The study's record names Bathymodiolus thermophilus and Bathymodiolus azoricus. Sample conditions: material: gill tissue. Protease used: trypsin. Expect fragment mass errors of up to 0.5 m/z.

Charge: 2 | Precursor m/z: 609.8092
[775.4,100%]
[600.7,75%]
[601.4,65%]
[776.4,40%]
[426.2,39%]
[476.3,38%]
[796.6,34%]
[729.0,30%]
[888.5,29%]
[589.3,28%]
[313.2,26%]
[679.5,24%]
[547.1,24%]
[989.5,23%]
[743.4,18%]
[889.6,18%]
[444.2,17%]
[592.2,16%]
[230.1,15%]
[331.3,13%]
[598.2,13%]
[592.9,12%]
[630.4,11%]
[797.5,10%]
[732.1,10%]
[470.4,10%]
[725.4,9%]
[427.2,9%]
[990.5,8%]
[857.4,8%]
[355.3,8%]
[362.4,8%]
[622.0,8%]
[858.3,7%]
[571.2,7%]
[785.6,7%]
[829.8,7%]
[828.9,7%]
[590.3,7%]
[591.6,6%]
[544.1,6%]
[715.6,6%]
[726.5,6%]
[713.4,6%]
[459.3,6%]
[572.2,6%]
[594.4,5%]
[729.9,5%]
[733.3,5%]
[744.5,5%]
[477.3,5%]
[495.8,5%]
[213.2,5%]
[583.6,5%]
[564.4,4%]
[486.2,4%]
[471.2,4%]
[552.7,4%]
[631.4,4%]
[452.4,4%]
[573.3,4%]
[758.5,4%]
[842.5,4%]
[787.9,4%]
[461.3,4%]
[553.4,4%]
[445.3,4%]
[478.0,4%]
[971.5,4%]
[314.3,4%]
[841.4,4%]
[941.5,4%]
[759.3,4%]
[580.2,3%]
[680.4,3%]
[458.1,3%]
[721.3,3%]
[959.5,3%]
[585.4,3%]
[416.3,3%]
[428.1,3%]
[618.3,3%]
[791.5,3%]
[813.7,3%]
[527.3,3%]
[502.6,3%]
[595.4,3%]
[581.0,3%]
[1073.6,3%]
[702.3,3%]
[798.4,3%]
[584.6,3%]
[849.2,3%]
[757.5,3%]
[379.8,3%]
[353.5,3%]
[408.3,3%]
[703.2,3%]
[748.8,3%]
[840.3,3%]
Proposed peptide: NDTIWINTNK
ID confidence: almost certain, 99%
Molecular formula: C53H83N15O18
Theoretical neutral mass: 1217.6041 Da
Precursor mass error: -0.2 ppm
Bonds covered: 6 of 9
Observed mass: 1217.604 Da
Residues whose order the peaks leave open: N1-D2, T8-K10
Fragment annotation: 230.1: b2+, 313.2: b3-H2O+, 331.3: b3+, 416.3: a4+, 426.2: b4-H2O+, 444.2: b4+, 445.3: b4+ iso1, 476.3: y4+, 477.3: y4+ iso1, 589.3: y5+, 590.3: y5+ iso1, 600.7: parent-H2O++, 630.4: b5+, 631.4: b5+ iso1, 725.4: b6-H2O+, 743.4: b6+, 744.5: b6+ iso1, 775.4: y6+, 776.4: y6+ iso1, 857.4: b7+, 888.5: y7+, 889.6: y7+ iso1, 941.5: b8-NH3+, 971.5: y8-H2O+, 989.5: y8+, 990.5: y8+ iso1